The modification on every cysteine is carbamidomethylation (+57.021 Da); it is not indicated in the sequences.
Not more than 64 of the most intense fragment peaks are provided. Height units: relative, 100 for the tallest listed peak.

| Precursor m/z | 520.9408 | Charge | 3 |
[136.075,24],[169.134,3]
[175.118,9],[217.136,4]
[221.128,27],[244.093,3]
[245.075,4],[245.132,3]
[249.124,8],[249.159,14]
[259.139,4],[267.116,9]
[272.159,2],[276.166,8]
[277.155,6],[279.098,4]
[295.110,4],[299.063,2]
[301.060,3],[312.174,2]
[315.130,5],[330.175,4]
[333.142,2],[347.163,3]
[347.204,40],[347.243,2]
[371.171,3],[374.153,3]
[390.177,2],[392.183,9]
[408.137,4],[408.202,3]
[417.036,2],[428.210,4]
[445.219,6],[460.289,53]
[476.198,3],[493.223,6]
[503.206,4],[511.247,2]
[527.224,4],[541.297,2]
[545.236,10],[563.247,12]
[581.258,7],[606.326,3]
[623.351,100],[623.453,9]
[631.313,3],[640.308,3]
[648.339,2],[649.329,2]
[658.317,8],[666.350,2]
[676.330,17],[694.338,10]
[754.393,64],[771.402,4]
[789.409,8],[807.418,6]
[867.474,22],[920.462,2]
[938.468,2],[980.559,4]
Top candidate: TFSSSALLMYLATR
Match probability: 0.99
Could also be: n/a
Modifications: none | Formula: C70H113N17O21S | Monoisotopic mass: 1559.8018 Da | Precursor error: -0.8 ppm | Share of listed intensity explained: 79% | Bonds covered: 9 of 13 | Protein match: Laminin subunit alpha-2 (Lama2, Q60675) | Organism: Mus musculus
Peak identities: 175.118 [y1 +R] | 276.166 [y2 +T] | 347.204 [y3 +A] | 460.289 [y4 +L] | 623.351 [y5 +Y] | 312.174 [y5^2] | 754.393 [y6 +M] | 867.474 [y7 +L] | 980.559 [y8 +L] | 249.124 [b2 +TF] | 581.258 [b6] | 694.338 [b7 +L] | 807.418 [b8 +L] | 938.468 [b9 +M] | 259.139 [y2-NH3] | 330.175 [y3-NH3] | 606.326 [y5-NH3] | 648.339 [y12-NH3^2] | 563.247 [b6-H2O] | 676.330 [b7-H2O] | 789.409 [b8-H2O] | 920.462 [b9-H2O] | 221.128 [a2] | 666.350 [a7] | 217.136 [internal LM-CO] | 245.132 [internal LM] | 249.159 [internal YL-CO] | 267.116 [internal MY-CO] | 272.159 [internal SAL] | 277.155 [internal YL] | 295.110 [internal MY] | 333.142 [internal SSSA] | 136.075 [imm Y]

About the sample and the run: The specimen is from Mus musculus. Proteins were proteolysed with trypsin. Instrument = Orbitrap Fusion Lumos; fragmentation = HCD.